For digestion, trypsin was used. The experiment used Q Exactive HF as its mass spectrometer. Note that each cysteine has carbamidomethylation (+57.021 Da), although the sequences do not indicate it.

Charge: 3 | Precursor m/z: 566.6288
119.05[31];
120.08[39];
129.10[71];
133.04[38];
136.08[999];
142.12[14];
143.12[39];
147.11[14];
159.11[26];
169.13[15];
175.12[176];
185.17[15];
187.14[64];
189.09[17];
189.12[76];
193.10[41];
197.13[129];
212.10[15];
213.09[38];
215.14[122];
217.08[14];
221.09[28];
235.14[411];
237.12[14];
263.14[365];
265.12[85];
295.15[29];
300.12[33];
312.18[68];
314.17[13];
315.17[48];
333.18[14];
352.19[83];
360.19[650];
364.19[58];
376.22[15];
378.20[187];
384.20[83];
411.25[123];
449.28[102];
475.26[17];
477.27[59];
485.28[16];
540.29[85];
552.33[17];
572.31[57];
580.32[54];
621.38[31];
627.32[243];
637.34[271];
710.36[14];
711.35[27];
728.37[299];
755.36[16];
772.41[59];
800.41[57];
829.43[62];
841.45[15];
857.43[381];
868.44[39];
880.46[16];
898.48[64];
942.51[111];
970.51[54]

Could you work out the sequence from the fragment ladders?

The neutral mass is 1696.865 Da for the 3+ precursor at m/z 566.6288.

Series: y; read from: C-terminus; start: water plus a proton (19.018):
y1 175.12: +156.10 = R
y2 312.18: +137.06 = H
y3 411.25: +99.07 = V
y4 540.29: +129.04 = E
y5 627.32: +87.03 = S
y6 728.37: +101.05 = T
y7 841.45: +113.08 = L/I
y8 898.48: +57.03 = G
How far from the last y ion to MH+? 799.39 = an unread stretch

b ladder (N-terminus first), start = proton (1.007):
b? 384.20: +383.19 = an unread stretch
b? 580.32: +196.12 = a gap (could be P + V, in either order)
b? 637.34: +57.02 = G
b? 800.41: +163.07 = Y
b? 857.43: +57.02 = G
b? 970.51: +113.08 = L/I

What the steps support is {383.19}{196.12}GYGLTSEVHR; they leave the rest open. Each L may be isoleucine.

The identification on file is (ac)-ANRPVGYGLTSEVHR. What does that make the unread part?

383.19 Da is (ac)-ANR, whose residues add up to 383.192.
196.12 Da is PV, whose residues add up to 196.121.
Calculated mass 1696.865 Da; observed 1696.865 Da.

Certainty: 0.99
Fragment annotation: 136.08: imm(Y), 169.13: internal PV-CO, 175.12: y1+, 187.14: internal LT-CO, 189.09: internal TS, 193.10: internal GY-CO, 197.13: internal PV, 215.14: internal LT, 217.08: internal SE, 221.09: internal GY, 295.15: y2-NH3+, 312.18: y2+, 314.17: y5++, 384.20: b3+, 411.25: y3+, 540.29: y4+, 552.33: a5+, 580.32: b5+, 627.32: y5+, 637.34: b6+, 710.36: y6-H2O+, 711.35: y6-NH3+, 728.37: y6+, 772.41: a7+, 800.41: b7+, 829.43: a8+, 841.45: y7+, 857.43: b8+, 880.46: y8-H2O+, 898.48: y8+, 942.51: a9+, 970.51: b9+